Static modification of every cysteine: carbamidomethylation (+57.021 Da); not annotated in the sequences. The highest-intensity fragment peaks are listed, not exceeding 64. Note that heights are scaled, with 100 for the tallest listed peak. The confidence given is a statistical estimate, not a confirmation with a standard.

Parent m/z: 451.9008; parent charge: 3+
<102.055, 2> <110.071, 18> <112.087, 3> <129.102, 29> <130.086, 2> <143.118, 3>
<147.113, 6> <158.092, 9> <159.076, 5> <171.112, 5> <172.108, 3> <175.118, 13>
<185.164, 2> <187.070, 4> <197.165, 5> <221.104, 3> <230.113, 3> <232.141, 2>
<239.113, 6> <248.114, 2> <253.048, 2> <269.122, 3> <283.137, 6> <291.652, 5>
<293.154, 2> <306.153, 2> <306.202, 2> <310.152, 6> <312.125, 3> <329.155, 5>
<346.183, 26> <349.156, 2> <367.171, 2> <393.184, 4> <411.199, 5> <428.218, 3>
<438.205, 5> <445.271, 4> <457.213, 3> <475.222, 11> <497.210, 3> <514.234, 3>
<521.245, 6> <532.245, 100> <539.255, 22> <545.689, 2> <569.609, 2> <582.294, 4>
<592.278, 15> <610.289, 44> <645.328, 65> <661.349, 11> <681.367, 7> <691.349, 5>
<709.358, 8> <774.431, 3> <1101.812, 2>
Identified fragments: 102.055 = imm. E, 110.071 = imm. H, 112.087 = imm. R-NH3, 143.118 = internal AV-CO, 158.092 = y1-NH3, 159.076 = internal GE-CO, 171.112 = internal AV, 175.118 = y1, 187.070 = internal GE, 221.104 = internal TH-H2O, 230.113 = internal TQ, 232.141 = y2, 239.113 = internal TH, 310.152 = b3, 329.155 = y3-NH3, 346.183 = y3, 367.171 = internal HTQ, 393.184 = b4-H2O, 411.199 = b4, 428.218 = y12^3+, 438.205 = internal HTQA, 457.213 = y4-H2O, 475.222 = y4, 514.234 = y5-H2O, 521.245 = b5-H2O, 532.245 = y5, 539.255 = b5, 582.294 = y11-H2O^2+, 592.278 = b6-H2O, 610.289 = b6, 645.328 = y6, 681.367 = a7, 691.349 = b7-H2O, 709.358 = b7
Likeliest peptide: ATHTQAVLGENGR
ID confidence: firm
Modified residues: none; Elemental formula: C55H92N20O20; Precursor error: +0.7 ppm; Share of listed intensity explained: 80%; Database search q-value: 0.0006; Observed mass: 1352.681 Da

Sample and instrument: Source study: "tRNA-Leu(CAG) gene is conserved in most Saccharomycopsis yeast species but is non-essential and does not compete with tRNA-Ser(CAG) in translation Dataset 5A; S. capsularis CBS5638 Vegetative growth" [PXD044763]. Sample source (organism): Saccharomycopsis capsularis. Sample conditions: strain: CBS5638; material: cells; time: 3 days (vegetative growth); medium: YPD agar. Proteolytic enzyme: trypsin. These spectra were measured on Q Exactive. The peak lists were processed by MaxQuant, which moves fragments of known charge to their 1+ m/z.